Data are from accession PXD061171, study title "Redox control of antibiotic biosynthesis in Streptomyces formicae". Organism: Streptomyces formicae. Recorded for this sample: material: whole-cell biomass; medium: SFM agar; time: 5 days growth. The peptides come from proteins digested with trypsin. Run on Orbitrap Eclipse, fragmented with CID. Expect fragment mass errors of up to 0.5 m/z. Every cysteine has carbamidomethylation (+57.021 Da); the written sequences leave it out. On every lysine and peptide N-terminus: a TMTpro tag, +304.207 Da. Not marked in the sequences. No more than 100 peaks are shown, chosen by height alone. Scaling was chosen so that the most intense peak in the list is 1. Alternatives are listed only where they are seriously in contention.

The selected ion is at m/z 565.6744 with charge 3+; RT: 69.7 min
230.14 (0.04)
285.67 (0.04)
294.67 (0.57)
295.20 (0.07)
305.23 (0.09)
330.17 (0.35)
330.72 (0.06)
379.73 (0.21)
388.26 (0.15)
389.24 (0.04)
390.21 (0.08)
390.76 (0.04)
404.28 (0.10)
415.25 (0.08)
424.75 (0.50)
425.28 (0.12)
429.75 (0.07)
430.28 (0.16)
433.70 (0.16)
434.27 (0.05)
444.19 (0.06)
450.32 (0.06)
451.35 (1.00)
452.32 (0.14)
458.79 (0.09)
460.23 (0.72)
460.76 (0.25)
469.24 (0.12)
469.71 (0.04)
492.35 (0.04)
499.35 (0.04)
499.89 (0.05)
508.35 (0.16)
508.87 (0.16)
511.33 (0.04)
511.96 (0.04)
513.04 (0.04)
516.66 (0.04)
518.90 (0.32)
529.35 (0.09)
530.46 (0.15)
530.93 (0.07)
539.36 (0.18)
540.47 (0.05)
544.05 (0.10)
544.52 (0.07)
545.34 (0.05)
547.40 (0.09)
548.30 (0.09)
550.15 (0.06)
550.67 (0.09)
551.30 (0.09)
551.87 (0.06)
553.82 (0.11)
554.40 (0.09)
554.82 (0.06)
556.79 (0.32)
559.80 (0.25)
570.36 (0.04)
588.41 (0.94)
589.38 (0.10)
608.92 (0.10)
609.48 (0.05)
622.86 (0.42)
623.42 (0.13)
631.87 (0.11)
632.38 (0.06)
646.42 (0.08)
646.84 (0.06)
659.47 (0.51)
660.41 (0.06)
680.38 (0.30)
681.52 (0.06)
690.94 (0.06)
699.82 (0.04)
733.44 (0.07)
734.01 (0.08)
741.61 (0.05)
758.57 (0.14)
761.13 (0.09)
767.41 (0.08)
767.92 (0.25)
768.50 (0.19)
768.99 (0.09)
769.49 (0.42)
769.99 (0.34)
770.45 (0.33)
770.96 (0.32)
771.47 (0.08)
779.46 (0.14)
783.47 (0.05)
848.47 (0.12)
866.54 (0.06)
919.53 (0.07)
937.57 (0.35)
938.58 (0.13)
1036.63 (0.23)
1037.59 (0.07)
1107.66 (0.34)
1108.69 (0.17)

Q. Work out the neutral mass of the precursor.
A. In daltons, 1694.001, from (m/z − 1.00728) × 3.

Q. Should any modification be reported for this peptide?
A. No, nothing to report.

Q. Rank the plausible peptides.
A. VFEVSAVAHK [very high]

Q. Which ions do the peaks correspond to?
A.
* 294.67 = y2²⁺
* 330.17 = y3²⁺
* 379.73 = y4²⁺
* 404.28 = b1
* 415.25 = y5²⁺
* 424.75 = b5-H2O²⁺
* 433.70 = b5²⁺
* 451.35 = y1
* 452.32 = y1 13C
* 458.79 = y6²⁺
* 460.23 = b6-H2O²⁺
* 469.24 = b6²⁺
* 508.35 = y7²⁺
* 518.90 = b7²⁺
* 551.30 = b2
* 554.40 = b8²⁺
* 559.80 = parent-H2O³⁺
* 570.36 = y2-H2O
* 588.41 = y2
* 589.38 = y2 13C
* 622.86 = b9²⁺
* 646.42 = y9²⁺
* 659.47 = y3
* 660.41 = y3 13C
* 680.38 = b3
* 681.52 = b3 13C
* 758.57 = y4
* 779.46 = b4
* 848.47 = b5-H2O
* 866.54 = b5
* 919.53 = b6-H2O
* 937.57 = b6
* 938.58 = b6 13C
* 1036.63 = b7
* 1037.59 = b7 13C
* 1107.66 = b8
* 1108.69 = b8 13C

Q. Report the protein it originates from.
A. GTPase Obg (obg, A0A291Q7Q6), residues 308 to 317.

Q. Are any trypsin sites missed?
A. No site was missed.

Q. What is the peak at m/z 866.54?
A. The ion b5 accounts for m/z 866.54: the first 5 residues (VFEVS), charge 1+.

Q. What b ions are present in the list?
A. b1, b2, b3, b4, b5, b6, b7, b8 and b9.